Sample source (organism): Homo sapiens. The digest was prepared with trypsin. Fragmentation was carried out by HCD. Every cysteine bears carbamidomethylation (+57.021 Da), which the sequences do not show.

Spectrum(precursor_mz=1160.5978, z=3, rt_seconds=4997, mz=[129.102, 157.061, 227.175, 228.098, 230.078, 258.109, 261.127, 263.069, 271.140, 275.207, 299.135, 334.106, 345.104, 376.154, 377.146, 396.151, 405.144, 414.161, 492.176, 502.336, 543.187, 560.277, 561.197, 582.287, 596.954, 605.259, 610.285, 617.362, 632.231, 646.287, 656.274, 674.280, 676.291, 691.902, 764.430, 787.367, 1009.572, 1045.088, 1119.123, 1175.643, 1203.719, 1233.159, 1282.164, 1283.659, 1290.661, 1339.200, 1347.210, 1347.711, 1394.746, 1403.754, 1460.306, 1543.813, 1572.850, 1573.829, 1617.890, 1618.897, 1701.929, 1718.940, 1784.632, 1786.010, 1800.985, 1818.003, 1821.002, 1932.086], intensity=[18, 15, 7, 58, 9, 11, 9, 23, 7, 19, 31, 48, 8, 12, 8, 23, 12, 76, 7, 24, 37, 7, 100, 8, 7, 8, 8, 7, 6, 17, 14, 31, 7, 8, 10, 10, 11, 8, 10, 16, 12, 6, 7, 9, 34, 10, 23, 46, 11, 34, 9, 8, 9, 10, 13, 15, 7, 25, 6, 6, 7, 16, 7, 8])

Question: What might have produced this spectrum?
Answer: (+43.01)-Q(+0.98)AADMILLDDNFASIVTGVEEGRLIFDNLKK - confident

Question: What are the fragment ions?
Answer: 561.197 b5, 1347.711 y24^2+i, 543.187 b5-H2O, 1403.754 y25^2, 1290.661 y23^2, 674.280 b6, 1718.940 y15, 502.336 y4, 1347.210 y24^2, 275.207 y2, 129.102 y1-H2O, 646.287 a6, 1175.643 y21^2, 1818.003 y16, 1618.897 y14+i, 656.274 b6-H2O, 1617.890 y14, 1203.719 y10, 1394.746 y25-H2O^2, 258.109 int. AAD, 1009.572 y18^2, 787.367 b7, 764.430 y6, 230.078 int. DN, 1460.306 y26^2, 377.146 int. DNF, 1045.088 y19^2, 345.104 int. DDN, 1701.929 y15-NH3, 617.362 y5, 1282.164 y23-NH3^2, 227.175 int. IL, 492.176 int. DDNF, 1800.985 y16-NH3, 1233.159 y22^2